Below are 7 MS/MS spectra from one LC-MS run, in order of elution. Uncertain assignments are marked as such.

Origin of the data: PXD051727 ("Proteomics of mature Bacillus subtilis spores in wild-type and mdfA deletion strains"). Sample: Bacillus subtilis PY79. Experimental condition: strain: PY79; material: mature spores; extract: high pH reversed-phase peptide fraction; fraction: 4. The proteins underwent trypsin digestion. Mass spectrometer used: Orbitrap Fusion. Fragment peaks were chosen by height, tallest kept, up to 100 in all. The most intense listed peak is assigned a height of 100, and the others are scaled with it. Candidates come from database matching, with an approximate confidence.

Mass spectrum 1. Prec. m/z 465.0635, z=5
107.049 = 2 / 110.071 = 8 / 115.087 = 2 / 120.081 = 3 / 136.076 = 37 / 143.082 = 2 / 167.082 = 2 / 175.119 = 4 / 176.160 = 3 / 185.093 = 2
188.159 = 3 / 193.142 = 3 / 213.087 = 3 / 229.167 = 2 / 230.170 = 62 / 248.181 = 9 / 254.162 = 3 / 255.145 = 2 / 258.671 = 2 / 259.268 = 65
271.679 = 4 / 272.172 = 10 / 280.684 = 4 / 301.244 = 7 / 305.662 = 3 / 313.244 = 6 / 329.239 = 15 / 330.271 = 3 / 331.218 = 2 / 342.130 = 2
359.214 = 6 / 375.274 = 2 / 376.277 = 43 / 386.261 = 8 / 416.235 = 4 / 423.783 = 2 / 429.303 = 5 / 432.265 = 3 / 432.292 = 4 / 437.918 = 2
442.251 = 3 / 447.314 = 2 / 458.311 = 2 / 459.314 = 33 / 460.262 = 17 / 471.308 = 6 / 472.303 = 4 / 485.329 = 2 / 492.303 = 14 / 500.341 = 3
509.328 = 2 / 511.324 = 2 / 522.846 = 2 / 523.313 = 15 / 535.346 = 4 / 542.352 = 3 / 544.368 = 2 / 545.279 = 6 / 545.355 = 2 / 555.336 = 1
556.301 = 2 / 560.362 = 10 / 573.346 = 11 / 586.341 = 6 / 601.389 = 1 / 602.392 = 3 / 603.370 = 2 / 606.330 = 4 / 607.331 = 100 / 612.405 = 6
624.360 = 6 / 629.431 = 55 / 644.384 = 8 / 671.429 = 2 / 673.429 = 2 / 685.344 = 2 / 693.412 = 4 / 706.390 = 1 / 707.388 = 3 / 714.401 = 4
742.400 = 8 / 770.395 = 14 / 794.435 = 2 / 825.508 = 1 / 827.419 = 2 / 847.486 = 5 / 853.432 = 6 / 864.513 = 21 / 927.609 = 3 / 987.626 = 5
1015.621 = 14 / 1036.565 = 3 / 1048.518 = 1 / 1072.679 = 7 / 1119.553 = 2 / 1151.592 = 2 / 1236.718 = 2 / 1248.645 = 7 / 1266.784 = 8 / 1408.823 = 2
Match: [TMT6plex]-ETLAAK[TMT6plex]PDEYDPRK[TMT6plex] at M+1, probability 90%
Explained intensity: 34%; Bonds covered: 9 of 13; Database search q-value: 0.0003; Observed mass: 2320.281 Da (M+1 peak)
Marked peaks:
| m/z | ion |
|---|---|
| 136.076 | imm Y |
| 230.170 | tag ion |
| 331.218 | a1 |
| 342.130 | internal-PDE |
| 359.214 | b1 |
| 376.277 | y1 |
| 432.265 | a2 |
| 442.251 | b2-H2O |
| 460.262 | b2 |
| 500.341 | internal-AAK[TMT6plex] |
| 545.355 | a3 |
| 555.336 | b3-H2O |
| 573.346 | b3 |
| 612.405 | y3-NH3 |
| 629.431 | y3 |
| 644.384 | b4 |
| 1036.565 | y6 |
| 1072.679 | b6 |
| 1151.592 | y7 |
| 1248.645 | y8 |

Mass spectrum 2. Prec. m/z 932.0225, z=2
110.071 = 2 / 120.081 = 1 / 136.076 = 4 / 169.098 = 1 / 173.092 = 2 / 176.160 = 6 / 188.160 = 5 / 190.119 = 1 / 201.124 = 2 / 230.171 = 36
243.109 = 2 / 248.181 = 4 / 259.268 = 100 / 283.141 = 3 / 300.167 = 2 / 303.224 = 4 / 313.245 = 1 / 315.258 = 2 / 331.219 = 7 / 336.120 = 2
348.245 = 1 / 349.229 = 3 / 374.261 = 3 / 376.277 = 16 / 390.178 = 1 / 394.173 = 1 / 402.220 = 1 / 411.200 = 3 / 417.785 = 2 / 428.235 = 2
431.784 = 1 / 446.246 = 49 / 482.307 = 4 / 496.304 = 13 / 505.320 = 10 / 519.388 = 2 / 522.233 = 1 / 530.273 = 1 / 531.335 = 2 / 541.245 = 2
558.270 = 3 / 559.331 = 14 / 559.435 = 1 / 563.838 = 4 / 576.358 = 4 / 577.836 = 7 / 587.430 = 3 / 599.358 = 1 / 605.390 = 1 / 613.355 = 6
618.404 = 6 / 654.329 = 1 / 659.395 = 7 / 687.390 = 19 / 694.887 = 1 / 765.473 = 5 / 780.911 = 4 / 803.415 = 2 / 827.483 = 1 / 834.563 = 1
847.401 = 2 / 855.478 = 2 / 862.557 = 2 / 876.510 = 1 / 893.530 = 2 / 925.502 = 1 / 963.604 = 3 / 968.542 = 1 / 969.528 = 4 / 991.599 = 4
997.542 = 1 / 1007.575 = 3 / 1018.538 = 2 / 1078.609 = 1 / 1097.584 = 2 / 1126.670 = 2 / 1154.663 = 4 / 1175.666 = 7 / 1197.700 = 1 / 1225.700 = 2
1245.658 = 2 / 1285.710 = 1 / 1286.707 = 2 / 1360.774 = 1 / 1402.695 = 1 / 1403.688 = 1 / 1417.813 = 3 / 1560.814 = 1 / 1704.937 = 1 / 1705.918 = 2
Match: [TMT6plex]-TN[Deamidated]LQPANQFIEK[TMT6plex] at M+1, probability 90%
Explained intensity: 47%; Bonds covered: 11 of 11; Observed mass: 1862.030 Da (M+1 peak)
Marked peaks:
| m/z | ion |
|---|---|
| 120.081 | imm F |
| 230.171 | tag ion |
| 283.141 | internal-PAN |
| 303.224 | a1 |
| 331.219 | b1 |
| 376.277 | y1 |
| 390.178 | internal-NQF |
| 411.200 | internal-QPAN |
| 428.235 | b2-H2O |
| 446.246 | b2 |
| 505.320 | y2 |
| 531.335 | a3 |
| 558.270 | internal-PANQF |
| 559.331 | b3 |
| 618.404 | y3 |
| 659.395 | a4 |
| 687.390 | b4 |
| 765.473 | y4 |
| 827.483 | a6 |
| 855.478 | b6 |
| 876.510 | y5-NH3 |
| 893.530 | y5 |
| 969.528 | b7 |
| 1007.575 | y6 |
| 1078.609 | y7 |
| 1097.584 | b8 |
| 1175.666 | y8 |
| 1285.710 | y9-H2O |
| 1286.707 | y9-NH3 |

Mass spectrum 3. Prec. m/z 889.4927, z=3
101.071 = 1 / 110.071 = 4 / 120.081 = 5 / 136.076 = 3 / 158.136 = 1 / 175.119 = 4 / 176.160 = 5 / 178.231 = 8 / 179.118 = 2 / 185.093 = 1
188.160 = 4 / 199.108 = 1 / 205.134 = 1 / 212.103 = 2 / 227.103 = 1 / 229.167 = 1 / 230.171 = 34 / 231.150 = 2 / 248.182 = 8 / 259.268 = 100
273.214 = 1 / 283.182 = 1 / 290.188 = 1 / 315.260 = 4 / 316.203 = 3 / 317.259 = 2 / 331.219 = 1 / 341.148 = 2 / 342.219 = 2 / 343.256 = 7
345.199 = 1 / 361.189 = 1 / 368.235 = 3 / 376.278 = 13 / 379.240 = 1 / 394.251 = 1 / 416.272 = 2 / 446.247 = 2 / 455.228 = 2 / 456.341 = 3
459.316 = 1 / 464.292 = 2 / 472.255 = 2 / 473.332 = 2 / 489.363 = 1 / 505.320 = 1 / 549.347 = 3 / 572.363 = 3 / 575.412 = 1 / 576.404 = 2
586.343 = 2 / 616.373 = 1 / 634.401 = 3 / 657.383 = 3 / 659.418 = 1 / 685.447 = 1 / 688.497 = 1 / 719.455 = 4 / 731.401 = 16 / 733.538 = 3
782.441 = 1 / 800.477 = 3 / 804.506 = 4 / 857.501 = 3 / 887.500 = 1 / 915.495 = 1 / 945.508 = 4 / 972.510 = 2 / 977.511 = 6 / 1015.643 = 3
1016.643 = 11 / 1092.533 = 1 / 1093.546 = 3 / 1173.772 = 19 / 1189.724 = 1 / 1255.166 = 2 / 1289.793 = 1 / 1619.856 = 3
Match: [TMT6plex]-LLC[Carbamidomethyl]DPSGFQEDPTEIK[TMT6plex]K[TMT6plex] at M+2, probability 98%
Explained intensity: 30%; Bonds covered: 9 of 16; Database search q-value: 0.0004; Observed mass: 2665.456 Da (M+2 peak)
Marked peaks:
| m/z | ion |
|---|---|
| 101.071 | imm Q |
| 120.081 | imm F |
| 230.171 | tag ion |
| 315.260 | a1 |
| 343.256 | b1 |
| 376.278 | y1 |
| 456.341 | b2 |
| 616.373 | b3 |
| 731.401 | b4 |
| 733.538 | y2 |
| 915.495 | b6 |
| 972.510 | b7 |
| 1173.772 | y6 |

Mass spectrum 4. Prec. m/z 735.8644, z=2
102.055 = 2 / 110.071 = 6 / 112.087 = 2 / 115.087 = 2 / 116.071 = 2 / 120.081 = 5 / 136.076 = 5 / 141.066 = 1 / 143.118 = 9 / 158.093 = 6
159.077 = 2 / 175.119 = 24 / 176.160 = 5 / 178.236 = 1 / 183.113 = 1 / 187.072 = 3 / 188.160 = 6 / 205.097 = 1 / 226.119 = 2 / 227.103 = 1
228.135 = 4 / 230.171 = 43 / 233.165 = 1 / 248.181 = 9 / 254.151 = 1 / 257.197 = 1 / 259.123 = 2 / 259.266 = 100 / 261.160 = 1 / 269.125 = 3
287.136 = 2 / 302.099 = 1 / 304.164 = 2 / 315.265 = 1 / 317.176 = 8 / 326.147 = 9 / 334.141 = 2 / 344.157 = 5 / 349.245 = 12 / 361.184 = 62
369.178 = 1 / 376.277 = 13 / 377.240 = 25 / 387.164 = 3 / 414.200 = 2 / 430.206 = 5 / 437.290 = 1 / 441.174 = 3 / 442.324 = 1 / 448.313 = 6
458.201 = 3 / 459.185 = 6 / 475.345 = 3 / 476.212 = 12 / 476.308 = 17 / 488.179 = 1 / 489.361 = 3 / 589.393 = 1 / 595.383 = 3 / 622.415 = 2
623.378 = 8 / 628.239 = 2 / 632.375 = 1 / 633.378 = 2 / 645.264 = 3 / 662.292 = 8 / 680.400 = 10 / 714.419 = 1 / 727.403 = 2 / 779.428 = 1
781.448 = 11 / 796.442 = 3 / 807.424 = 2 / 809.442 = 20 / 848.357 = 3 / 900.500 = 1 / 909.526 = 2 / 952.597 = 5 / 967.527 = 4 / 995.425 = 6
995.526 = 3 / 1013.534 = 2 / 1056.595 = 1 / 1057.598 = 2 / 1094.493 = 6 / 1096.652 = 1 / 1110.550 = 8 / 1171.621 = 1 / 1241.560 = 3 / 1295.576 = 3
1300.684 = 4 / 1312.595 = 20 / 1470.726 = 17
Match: [TMT6plex]-FVFGEWN[Deamidated]GER, probability 99%
Explained intensity: 57%; Bonds covered: 9 of 9; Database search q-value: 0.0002; Observed mass: 1469.714 Da
Marked peaks:
| m/z | ion |
|---|---|
| 102.055 | imm E |
| 112.087 | imm R-NH3 |
| 120.081 | imm F |
| 158.093 | y1-NH3 |
| 159.077 | internal-GE-CO |
| 175.119 | y1 |
| 187.072 | internal-GE |
| 205.097 | internal-FG |
| 230.171 | tag ion |
| 287.136 | y2-NH3 |
| 302.099 | internal-N[Deamidated]GE |
| 304.164 | y2 |
| 334.141 | internal-FGE |
| 344.157 | y3-NH3 |
| 349.245 | a1 |
| 361.184 | y3 |
| 377.240 | b1 |
| 387.164 | y6-H2O++ |
| 448.313 | a2 |
| 458.201 | y4-H2O |
| 459.185 | y4-NH3 |
| 476.212 | y4 |
| 476.308 | b2 |
| 488.179 | internal-GEWN[Deamidated] |
| 595.383 | a3 |
| 623.378 | b3 |
| 645.264 | y5-NH3 |
| 662.292 | y5 |
| 680.400 | b4 |
| 781.448 | a5 |
| 809.442 | b5 |
| 848.357 | y7 |
| 967.527 | a6 |
| 995.425 | y8 |
| 995.526 | b6 |
| 1094.493 | y9 |
| 1110.550 | b7 |
| 1470.726 | parent |

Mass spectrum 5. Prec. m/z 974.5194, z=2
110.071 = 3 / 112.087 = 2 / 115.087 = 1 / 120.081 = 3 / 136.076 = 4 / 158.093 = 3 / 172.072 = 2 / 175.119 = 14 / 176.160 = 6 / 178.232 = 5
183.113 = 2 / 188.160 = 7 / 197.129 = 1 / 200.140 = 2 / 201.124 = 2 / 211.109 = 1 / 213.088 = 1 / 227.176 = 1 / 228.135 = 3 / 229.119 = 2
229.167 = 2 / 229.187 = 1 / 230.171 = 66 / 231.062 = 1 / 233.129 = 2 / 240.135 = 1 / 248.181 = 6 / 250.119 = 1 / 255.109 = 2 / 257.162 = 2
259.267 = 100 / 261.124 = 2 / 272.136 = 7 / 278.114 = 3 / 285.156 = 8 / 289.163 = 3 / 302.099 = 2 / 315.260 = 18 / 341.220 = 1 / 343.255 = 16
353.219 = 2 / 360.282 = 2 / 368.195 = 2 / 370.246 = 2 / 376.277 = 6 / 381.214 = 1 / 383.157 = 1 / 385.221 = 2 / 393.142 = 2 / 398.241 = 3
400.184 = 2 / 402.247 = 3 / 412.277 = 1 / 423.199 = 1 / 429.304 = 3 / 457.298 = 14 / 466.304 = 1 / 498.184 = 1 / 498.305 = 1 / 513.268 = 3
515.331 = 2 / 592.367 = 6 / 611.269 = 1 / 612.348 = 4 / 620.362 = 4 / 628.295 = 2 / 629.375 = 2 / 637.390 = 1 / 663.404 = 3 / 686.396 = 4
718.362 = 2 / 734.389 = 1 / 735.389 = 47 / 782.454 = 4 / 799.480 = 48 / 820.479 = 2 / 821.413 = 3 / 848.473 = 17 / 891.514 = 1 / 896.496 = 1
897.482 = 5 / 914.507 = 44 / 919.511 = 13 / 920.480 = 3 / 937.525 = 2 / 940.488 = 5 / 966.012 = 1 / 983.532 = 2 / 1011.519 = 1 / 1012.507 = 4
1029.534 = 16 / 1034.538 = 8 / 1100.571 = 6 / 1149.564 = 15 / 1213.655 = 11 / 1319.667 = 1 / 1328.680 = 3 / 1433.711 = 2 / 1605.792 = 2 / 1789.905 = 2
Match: [TMT6plex]-INYDLAN[Deamidated]DLGNLLNR, probability 99%
Explained intensity: 70%; Bonds covered: 14 of 14; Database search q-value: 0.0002; Observed mass: 1947.024 Da
Marked peaks:
| m/z | ion |
|---|---|
| 112.087 | imm R-NH3 |
| 136.076 | imm Y |
| 158.093 | y1-NH3 |
| 172.072 | internal-GN |
| 175.119 | y1 |
| 200.140 | internal-NL-CO |
| 201.124 | internal-DL-CO |
| 227.176 | internal-LL |
| 228.135 | internal-NL |
| 229.119 | internal-DL |
| 230.171 | tag ion |
| 231.062 | internal-N[Deamidated]D |
| 250.119 | internal-NY-CO |
| 272.136 | y2-NH3 |
| 278.114 | internal-NY |
| 285.156 | internal-LGN |
| 289.163 | y2 |
| 302.099 | internal-AN[Deamidated]D |
| 315.260 | a1 |
| 341.220 | internal-NLL |
| 343.255 | b1 |
| 385.221 | y3-NH3 |
| 393.142 | internal-NYD |
| 398.241 | internal-LGNL |
| 400.184 | internal-DLGN |
| 402.247 | y3 |
| 429.304 | a2 |
| 457.298 | b2 |
| 498.305 | y4-NH3 |
| 515.331 | y4 |
| 592.367 | a3 |
| 612.348 | y5-NH3 |
| 620.362 | b3 |
| 629.375 | y5 |
| 686.396 | y6 |
| 718.362 | b4-NH3 |
| 735.389 | b4 |
| 782.454 | y7-NH3 |
| 799.480 | y7 |
| 820.479 | a5 |
| 848.473 | b5 |
| 891.514 | a6 |
| 896.496 | y8-H2O |
| 897.482 | y8-NH3 |
| 914.507 | y8 |
| 919.511 | b6 |
| 966.012 | parent-NH3++ |
| 1011.519 | y9-H2O |
| 1012.507 | y9-NH3 |
| 1029.534 | y9 |
| 1034.538 | b7 |
| 1100.571 | y10 |
| 1149.564 | b8 |
| 1213.655 | y11 |
| 1319.667 | b10 |
| 1328.680 | y12 |
| 1433.711 | b11 |
| 1605.792 | y14 |

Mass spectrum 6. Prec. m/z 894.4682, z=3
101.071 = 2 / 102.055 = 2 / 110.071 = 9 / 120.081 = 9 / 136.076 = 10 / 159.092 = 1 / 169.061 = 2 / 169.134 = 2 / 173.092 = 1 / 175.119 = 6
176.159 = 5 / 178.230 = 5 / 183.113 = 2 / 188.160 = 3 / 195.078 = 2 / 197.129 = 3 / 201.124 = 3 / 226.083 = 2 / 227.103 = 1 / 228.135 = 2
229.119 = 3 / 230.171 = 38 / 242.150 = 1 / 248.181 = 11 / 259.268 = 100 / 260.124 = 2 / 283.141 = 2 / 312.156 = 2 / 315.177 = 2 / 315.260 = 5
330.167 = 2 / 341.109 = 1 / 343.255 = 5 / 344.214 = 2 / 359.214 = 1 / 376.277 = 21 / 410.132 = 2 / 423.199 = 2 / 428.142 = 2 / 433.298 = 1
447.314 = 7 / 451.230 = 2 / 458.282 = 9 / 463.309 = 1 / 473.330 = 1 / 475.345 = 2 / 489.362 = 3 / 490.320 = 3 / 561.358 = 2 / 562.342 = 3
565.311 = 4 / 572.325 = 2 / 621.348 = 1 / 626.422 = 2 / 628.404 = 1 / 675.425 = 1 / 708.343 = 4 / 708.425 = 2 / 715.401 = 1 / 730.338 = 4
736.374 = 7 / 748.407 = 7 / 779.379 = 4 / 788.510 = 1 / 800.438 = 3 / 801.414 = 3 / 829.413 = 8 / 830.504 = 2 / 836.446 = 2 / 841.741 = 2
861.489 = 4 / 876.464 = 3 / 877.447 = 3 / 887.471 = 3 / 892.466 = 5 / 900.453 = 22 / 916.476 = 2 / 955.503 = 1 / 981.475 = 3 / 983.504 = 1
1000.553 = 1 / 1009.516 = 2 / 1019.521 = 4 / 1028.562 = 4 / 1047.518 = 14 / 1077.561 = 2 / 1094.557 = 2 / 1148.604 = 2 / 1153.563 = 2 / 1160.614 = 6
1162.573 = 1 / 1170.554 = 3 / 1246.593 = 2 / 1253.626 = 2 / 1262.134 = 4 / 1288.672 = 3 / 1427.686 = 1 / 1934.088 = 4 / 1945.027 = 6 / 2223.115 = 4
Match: [TMT6plex]-HSM[Oxidation]EVAFLAGLMASELGEDAK[TMT6plex] at M+1, probability 99%
Explained intensity: 36%; Bonds covered: 13 of 20; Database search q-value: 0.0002; Observed mass: 2680.383 Da (M+1 peak)
Marked peaks:
| m/z | ion |
|---|---|
| 102.055 | imm E |
| 110.071 | imm H |
| 120.081 | imm F |
| 230.171 | tag ion |
| 242.150 | internal-LAG |
| 312.156 | internal-SEL-H2O |
| 330.167 | internal-SEL |
| 376.277 | y1 |
| 447.314 | y2 |
| 562.342 | y3 |
| 730.338 | b4 |
| 748.407 | y5 |
| 801.414 | a5 |
| 829.413 | b5 |
| 836.446 | b6-CH4SO |
| 861.489 | y6 |
| 900.453 | b6 |
| 1019.521 | a7 |
| 1047.518 | b7 |
| 1077.561 | y8 |
| 1148.604 | y9 |
| 1160.614 | b8 |
| 1288.672 | b10 |

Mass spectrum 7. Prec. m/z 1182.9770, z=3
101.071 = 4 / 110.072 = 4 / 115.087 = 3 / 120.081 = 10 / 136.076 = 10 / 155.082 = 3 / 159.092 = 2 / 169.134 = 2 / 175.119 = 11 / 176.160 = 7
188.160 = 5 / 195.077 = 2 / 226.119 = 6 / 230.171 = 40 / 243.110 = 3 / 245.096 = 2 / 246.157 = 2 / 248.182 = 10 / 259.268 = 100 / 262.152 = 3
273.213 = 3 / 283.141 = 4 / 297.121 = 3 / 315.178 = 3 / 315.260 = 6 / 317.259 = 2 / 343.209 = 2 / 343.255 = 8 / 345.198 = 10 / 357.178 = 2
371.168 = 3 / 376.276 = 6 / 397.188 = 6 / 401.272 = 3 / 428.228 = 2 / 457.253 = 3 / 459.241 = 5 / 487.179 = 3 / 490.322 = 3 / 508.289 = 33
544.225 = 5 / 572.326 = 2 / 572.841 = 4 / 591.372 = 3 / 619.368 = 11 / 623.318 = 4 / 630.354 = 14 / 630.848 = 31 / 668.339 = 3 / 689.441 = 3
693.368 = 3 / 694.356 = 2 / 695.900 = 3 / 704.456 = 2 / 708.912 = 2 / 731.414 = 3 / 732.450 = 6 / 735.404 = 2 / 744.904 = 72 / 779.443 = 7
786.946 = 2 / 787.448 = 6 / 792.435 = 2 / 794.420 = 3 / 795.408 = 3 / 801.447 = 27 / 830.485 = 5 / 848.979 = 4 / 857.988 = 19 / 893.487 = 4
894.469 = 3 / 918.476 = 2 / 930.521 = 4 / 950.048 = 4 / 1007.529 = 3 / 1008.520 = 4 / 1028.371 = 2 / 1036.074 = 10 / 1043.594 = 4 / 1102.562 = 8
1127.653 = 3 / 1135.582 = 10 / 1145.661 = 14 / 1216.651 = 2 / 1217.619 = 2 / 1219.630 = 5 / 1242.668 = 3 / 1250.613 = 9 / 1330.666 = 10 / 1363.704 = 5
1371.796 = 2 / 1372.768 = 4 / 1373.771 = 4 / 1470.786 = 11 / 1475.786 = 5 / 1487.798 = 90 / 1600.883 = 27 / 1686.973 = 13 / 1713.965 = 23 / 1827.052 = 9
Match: [TMT6plex]-N[Deamidated]NLTK[TMT6plex]DDIDLLLAGDLLNQNVTAN[Deamidated]YVAR, probability 50% or [TMT6plex]-N[Deamidated]NLTK[TMT6plex]DDIDLLLAGDLLN[Deamidated]QNVTANYVAR, probability 40%
Observed mass: 3545.909 Da
Marked peaks for the first candidate:
| m/z | ion |
|---|---|
| 101.071 | imm Q |
| 136.076 | imm Y |
| 175.119 | y1 |
| 230.171 | tag ion |
| 246.157 | y2 |
| 345.198 | b1 |
| 357.178 | internal-LAGD |
| 459.241 | b2 |
| 508.289 | y4 |
| 572.326 | b3 |
| 623.318 | y5 |
| 630.848 | b7++ |
| 694.356 | y6 |
| 744.904 | b9++ |
| 792.435 | b10-H2O++ |
| 795.408 | y7 |
| 801.447 | b10++ |
| 848.979 | b11-H2O++ |
| 857.988 | b11++ |
| 894.469 | y8 |
| 950.048 | b13++ |
| 1008.520 | y9 |
| 1036.074 | b15++ |
| 1127.653 | b6-H2O |
| 1145.661 | b6 |
| 1242.668 | b7-H2O |
| 1250.613 | y11 |
| 1363.704 | y12 |
| 1373.771 | b8 |
| 1470.786 | b9-H2O |